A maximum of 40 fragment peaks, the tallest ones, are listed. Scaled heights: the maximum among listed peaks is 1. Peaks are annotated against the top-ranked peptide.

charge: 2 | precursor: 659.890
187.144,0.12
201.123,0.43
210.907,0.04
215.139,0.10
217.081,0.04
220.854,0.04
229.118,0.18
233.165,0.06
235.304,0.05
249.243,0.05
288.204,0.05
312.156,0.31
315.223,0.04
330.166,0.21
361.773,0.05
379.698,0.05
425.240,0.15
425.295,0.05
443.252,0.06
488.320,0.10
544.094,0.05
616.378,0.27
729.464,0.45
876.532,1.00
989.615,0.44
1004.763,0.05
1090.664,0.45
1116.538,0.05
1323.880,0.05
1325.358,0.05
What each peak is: {"187.144": "IT-CO internal", "201.123": "a2", "215.139": "IT internal", "229.118": "b2", "288.204": "y2", "312.156": "b3-H2O", "330.166": "b3", "425.240": "b4-H2O", "443.252": "b4", "488.320": "y4", "616.378": "y5", "729.464": "y6", "876.532": "y7", "989.615": "y8", "1090.664": "y9"}
Putative peptide: DITLFIQSLLR
Est. probability: 0.99
Modifications: none
Elemental formula: C61H103N15O17
Monoisotopic mass: 1317.7656 Da
Bonds covered: 7 of 10
Protein: Actin-related protein 3 (ARP3, P47117)
Residues: 237-247
Observed mass: 1317.765 Da
Order taken from the database: D1-I2, S8-L9, L10-R11

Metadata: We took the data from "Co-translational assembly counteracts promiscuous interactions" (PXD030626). The sample was obtained from Saccharomyces cerevisiae. Conditions of this sample: material: affinity pull-down eluate. The proteins had been digested by trypsin. Source instrument: Orbitrap Fusion Lumos. Charge deconvolution was applied to those fragments whose charge was readable.